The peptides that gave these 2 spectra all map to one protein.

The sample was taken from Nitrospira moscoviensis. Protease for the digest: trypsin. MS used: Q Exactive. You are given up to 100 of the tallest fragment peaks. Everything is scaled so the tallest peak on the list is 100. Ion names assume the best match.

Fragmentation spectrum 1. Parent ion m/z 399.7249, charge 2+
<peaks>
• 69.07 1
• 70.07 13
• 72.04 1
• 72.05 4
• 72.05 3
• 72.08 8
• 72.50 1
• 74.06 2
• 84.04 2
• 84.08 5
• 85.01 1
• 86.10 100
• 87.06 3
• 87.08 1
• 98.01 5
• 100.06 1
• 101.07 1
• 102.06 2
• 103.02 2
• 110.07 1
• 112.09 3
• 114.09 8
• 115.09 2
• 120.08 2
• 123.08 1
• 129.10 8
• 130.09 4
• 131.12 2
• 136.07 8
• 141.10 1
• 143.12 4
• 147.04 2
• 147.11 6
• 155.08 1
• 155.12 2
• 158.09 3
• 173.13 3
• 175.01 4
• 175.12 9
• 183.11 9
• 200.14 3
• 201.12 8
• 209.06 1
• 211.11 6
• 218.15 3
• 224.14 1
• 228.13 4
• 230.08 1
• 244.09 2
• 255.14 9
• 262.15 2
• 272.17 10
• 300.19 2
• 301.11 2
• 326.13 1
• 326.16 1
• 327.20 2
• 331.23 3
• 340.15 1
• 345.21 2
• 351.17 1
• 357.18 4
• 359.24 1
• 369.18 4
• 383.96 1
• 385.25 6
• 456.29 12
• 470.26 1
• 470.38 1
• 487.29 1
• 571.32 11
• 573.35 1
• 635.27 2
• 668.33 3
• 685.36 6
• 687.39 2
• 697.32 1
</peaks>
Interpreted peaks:
mz,ion
175.12,y1 +R
272.17,y2 +P
385.25,y3 +L
456.29,y4 +A
571.32,y5 +D
685.36,y6 +N
228.13,b2 +LN
158.09,y1-NH3
255.14,y2-NH3
668.33,y6-NH3
211.11,b2-NH3
200.14,a2
230.08,internal-ND
301.11,internal-NDA
70.07,Imm-P
86.10,Imm-L/I
87.06,Imm-N
112.09,Imm-R-NH3
Possible identities:
* LNDALPR (prob. 0.99)

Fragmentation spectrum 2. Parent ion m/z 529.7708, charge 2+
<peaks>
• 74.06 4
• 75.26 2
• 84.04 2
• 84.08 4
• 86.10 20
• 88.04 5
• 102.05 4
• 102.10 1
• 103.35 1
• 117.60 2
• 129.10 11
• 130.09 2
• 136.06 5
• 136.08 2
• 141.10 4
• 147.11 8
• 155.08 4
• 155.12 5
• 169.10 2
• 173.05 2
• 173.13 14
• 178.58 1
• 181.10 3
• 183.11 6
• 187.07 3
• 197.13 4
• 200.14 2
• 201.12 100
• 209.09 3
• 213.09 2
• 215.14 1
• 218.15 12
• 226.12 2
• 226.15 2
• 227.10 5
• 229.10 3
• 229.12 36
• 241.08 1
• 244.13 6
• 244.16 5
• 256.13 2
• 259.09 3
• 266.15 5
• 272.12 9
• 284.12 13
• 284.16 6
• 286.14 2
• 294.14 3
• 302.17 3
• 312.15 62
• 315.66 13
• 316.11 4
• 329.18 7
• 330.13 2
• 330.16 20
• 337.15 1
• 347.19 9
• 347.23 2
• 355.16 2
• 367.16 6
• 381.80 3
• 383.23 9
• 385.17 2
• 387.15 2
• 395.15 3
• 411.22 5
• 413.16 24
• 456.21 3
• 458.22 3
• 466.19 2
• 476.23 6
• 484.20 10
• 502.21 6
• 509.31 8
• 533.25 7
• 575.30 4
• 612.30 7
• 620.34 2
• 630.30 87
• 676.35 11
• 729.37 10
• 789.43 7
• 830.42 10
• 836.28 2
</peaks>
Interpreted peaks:
mz,ion
147.11,y1 +K
218.15,y2 +A
347.19,y3 +E
476.23,y4 +E
533.25,y5 +G
630.30,y6 +P
315.66,y6^2
729.37,y7 +V
830.42,y8 +T
229.12,b2 +DL
330.16,b3 +T
129.10,y1-H2O
130.09,y1-NH3
200.14,y2-H2O
329.18,y3-H2O
458.22,y4-H2O
612.30,y6-H2O
312.15,b3-H2O
411.22,b4-H2O
88.04,a1
201.12,a2
302.17,a3
155.08,internal-PG
187.07,internal-GE
197.13,internal-VP
215.14,internal-LT
241.08,internal-EE-H2O
259.09,internal-EE
284.12,internal-PGE
316.11,internal-GEE
330.13,internal-EEA
387.15,internal-GEEA
413.16,internal-PGEE
484.20,internal-PGEEA
74.06,Imm-T
84.04,Imm-E-H2O
84.08,Imm-K-NH3
86.10,Imm-L/I
102.05,Imm-E
Possible identities:
* DLTVPGEEAK (prob. 0.99)

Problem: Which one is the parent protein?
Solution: Urease subunit alpha (ureC, A0A0K2G9Q9).

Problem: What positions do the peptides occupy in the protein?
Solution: DLTVPGEEAK (34-43), LNDALPR (535-541).

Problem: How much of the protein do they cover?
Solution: 3% of the sequence (17 out of 575 residues).